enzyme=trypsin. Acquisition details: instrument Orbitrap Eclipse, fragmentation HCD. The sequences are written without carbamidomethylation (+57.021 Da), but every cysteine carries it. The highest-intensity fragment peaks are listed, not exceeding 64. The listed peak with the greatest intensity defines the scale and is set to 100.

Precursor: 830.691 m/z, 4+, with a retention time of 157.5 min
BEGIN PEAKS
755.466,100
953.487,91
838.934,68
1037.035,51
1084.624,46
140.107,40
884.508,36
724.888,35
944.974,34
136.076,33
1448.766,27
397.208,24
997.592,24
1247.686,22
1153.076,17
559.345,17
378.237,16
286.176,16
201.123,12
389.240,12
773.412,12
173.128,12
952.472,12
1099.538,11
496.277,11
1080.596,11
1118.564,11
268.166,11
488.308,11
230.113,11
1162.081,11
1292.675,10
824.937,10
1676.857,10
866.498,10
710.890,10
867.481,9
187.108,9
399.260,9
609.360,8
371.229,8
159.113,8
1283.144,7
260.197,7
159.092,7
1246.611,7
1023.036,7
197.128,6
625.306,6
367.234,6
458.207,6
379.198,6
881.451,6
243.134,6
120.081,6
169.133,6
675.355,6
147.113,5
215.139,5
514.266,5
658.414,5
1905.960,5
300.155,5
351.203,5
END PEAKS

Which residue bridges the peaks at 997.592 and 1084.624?
That is a gap of 87.032, so it matches serine (S) (residue mass 87.032).

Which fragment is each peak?
147.113  y1
260.197  y2
389.240  y3
488.308  y4
559.345  y5
658.414  y6
755.466  y7
378.237  y7²⁺
884.508  y8
997.592  y9
1084.624  y10
1247.686  y11
187.108  b2
286.176  b3
399.260  b4
867.481  b8
1080.596  b10
1292.675  b12
675.355  b13²⁺
1448.766  b14
724.888  b14²⁺
773.412  b15²⁺
1676.857  b16
838.934  b16²⁺
944.974  b18²⁺
1037.035  b19²⁺
1118.564  b20²⁺
1162.081  b21²⁺
1283.144  b23²⁺
371.229  y3-H2O
866.498  y8-H2O
268.166  b3-H2O
1153.076  b21-H2O²⁺
159.113  a2
169.133  internal-VP-CO
173.128  internal-SL-CO
197.128  internal-VP
201.123  internal-SL
215.139  internal-LE-CO
243.134  internal-LE
300.155  internal-DK(prop)
367.234  internal-PVAV
397.208  internal-PDK(prop)
496.277  internal-PVAVE
609.360  internal-PVAVEL
625.306  internal-PMPDK(prop)
136.076  imm Y

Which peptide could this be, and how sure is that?
SVVLMSHLGRPDGVPMPDK(prop)YSLEPVAVELK [90%]

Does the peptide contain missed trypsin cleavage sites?
The peptide contains none.

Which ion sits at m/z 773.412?
m/z 773.412 corresponds to b15²⁺, i.e. the first 15 residues (SVVLMSHLGRPDGVP), charge 2+.

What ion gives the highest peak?
The ion at m/z 755.466 is y7, corresponding to the last 7 residues (PVAVELK), charge 1+.

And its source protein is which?
Phosphoglycerate kinase 1 (PGK1, P00558, Homo sapiens), residues 57 to 86.